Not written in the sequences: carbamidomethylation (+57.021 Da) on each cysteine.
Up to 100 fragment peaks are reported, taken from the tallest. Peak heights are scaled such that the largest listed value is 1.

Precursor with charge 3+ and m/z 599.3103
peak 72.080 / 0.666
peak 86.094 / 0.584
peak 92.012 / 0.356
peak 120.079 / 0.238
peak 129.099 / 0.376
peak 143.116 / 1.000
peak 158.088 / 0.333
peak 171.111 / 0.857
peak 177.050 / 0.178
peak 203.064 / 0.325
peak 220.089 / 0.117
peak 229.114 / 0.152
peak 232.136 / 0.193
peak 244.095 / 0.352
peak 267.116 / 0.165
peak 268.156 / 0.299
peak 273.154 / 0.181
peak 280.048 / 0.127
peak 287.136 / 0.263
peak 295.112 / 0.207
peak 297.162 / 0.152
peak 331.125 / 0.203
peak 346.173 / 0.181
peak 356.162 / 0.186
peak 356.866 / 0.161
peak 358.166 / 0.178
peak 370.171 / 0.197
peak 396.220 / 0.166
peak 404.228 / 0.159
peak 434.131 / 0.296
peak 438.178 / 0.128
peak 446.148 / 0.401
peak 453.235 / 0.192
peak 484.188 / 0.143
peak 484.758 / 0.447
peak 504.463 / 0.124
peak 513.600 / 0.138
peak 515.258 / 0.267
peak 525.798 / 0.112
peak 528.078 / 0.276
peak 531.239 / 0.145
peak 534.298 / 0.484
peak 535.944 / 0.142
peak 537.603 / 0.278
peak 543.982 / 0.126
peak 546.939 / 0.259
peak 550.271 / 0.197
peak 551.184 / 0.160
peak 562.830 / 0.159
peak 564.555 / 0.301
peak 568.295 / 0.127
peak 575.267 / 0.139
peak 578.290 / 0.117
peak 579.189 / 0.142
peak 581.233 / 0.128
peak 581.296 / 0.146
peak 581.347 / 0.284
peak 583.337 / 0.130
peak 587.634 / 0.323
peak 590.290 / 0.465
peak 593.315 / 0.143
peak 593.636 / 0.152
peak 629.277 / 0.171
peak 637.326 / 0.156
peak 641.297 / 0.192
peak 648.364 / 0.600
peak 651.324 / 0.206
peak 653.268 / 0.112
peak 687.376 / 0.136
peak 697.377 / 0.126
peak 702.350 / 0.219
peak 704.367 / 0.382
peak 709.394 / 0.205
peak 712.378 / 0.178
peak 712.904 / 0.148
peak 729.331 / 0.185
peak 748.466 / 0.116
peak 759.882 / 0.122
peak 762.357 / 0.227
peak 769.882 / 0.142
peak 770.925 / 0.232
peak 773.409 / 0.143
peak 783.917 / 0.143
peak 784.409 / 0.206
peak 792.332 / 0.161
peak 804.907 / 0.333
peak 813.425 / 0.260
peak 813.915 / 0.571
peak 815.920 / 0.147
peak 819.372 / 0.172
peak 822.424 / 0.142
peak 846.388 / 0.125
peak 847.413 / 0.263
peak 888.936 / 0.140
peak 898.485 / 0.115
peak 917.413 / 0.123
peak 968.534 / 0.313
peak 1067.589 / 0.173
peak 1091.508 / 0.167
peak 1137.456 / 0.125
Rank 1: GLSDQDIVALSGGHTLGR
Conf.: 90%
Other contenders: none found
PTMs: none
Mass error: -7.4 ppm
Cleavages seen: 10 of 17
Specificity: one end was not made by the enzyme
Order not shown by the fragments: G1-L2, D6-I7, A9-L10, H14-L16, G17-R18
Ions assigned: {"72.08": "immonium V", "86.09": "immonium L/I", "143.12": "a2", "171.11": "b2", "232.14": "y2", "331.13": "int SDQ", "446.15": "int SDQD", "484.76": "y10(2+)", "513.60": "y15(3+)", "525.80": "y11-17(2+)", "534.30": "y11(2+)", "583.34": "y5", "593.32": "precursor-18(3+)", "593.64": "precursor-17(3+)", "648.36": "y13(2+)", "697.38": "y7", "712.38": "y14(2+)", "729.33": "b7", "769.88": "y15(2+)", "784.41": "y8", "804.91": "y16-17(2+)", "813.43": "y16(2+)", "968.53": "y10", "1067.59": "y11"}

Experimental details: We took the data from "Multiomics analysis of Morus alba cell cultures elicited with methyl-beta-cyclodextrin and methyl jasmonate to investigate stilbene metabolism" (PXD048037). Origin (species): Morus alba. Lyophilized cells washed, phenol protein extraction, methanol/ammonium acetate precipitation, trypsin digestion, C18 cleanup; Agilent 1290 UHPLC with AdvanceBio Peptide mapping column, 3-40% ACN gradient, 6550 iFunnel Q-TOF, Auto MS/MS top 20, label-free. Experimental condition: material: suspension culture cells; extract: total protein, phenol extraction, tryptic digest. Protein cleavage by trypsin. Run on 6550 iFunnel Q-TOF LC/MS, fragmented with CID.